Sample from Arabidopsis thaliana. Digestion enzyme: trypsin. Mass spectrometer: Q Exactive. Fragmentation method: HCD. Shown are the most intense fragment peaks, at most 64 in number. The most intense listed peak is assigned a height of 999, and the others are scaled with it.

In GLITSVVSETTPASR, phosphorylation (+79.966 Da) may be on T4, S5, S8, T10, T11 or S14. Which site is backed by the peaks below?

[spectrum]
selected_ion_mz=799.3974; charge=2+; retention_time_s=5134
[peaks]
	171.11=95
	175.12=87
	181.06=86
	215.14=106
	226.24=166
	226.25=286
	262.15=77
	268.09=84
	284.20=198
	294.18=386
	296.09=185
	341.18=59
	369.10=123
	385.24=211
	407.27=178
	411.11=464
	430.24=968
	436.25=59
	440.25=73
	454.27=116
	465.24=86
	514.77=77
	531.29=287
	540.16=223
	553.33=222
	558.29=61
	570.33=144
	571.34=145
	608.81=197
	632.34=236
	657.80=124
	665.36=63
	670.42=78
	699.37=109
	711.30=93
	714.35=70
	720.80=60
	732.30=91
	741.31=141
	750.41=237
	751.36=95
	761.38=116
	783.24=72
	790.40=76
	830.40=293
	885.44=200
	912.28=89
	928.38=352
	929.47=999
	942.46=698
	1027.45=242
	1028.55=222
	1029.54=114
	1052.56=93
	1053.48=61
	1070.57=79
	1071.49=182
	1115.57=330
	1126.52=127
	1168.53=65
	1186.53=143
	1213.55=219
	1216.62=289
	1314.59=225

The modification is on S8: GLITSVVS(+79.97)ETTPASR. The site that agrees with y6 at 632.34 and y7 at 761.38 is S8 and not T10. The observation of b6 at 571.34, y8 at 928.38 and y9 at 1027.45 is consistent with S8 and inconsistent with S5. Supporting ion data: y5 at 531.29, y6 at 632.34 and y7 at 761.38. Fit: S8, not T11.

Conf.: 99%
Fragment annotation: 171.11 -> b2, 175.12 -> y1, 215.14 -> int IT, 262.15 -> y2, 284.20 -> b3, 385.24 -> b4, 430.24 -> y4, 454.27 -> b5-H2O, 465.24 -> y9-H3PO4++, 514.77 -> y10-H3PO4++, 531.29 -> y5, 553.33 -> b6-H2O, 558.29 -> y11-H3PO4++, 571.34 -> b6, 608.81 -> y12-H3PO4++, 632.34 -> y6, 657.80 -> y12++, 665.36 -> y13-H3PO4++, 670.42 -> b7, 714.35 -> y13++, 750.41 -> prec-H3PO4++, 761.38 -> y7, 790.40 -> prec-H2O++, 830.40 -> y8-H3PO4, 928.38 -> y8, 929.47 -> y9-H3PO4, 1027.45 -> y9, 1070.57 -> b11-H3PO4, 1115.57 -> y11-H3PO4, 1126.52 -> y10, 1213.55 -> y11, 1216.62 -> y12-H3PO4, 1314.59 -> y12